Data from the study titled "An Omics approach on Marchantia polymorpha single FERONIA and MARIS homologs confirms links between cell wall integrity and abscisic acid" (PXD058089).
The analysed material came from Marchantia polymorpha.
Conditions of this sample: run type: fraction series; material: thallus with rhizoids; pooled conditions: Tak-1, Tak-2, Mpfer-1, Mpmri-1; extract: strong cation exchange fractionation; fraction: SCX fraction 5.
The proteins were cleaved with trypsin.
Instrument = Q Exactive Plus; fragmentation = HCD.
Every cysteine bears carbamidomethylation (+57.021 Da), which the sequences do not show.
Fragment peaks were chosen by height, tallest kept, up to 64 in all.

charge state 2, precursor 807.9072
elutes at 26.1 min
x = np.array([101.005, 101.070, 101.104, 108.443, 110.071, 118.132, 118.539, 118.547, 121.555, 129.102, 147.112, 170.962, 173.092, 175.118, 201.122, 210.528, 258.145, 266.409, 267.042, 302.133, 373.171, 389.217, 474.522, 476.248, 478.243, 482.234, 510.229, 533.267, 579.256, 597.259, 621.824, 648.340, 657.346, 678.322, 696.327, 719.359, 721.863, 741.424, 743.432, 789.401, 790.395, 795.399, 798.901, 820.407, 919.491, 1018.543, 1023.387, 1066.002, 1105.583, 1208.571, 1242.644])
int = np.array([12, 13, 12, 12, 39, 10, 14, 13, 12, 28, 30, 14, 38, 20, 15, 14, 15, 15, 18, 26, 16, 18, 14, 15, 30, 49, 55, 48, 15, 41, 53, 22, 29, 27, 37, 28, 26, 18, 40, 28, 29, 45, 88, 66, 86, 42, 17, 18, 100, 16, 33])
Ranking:
1) TAEAHSVVTSVGSNQK - 99%
Theoretical neutral mass: 1613.8009 Da | Intensity explained: 76% | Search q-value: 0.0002 | Species: Marchantia polymorpha | Measured neutral mass: 1613.800 Da | Order not fixed by the main ion series: T1-A2, S10-V11, N14-Q15
Assignments: 1105.583 is y11; 798.901 is parent-H2O^2+; 919.491 is y9; 820.407 is y8; 510.229 is b5; 621.824 is y12^2+; 482.234 is a5; 533.267 is y5; 795.399 is b8; 1018.543 is y10; 597.259 is b6; 110.071 is imm(H); 173.092 is b2; 696.327 is b7; 1242.644 is y12; 147.112 is y1; 657.346 is y13^2+; 719.359 is y7; 129.102 is y1-H2O; 678.322 is b7-H2O; 302.133 is b3; 721.863 is y14^2+; 648.340 is y13-H2O^2+; 389.217 is y3; 373.171 is b4; 1208.571 is b13-H2O; 258.145 is y2-NH3; 201.122 is int VT; 579.256 is b6-H2O; 476.248 is y4; 101.070 is imm(Q)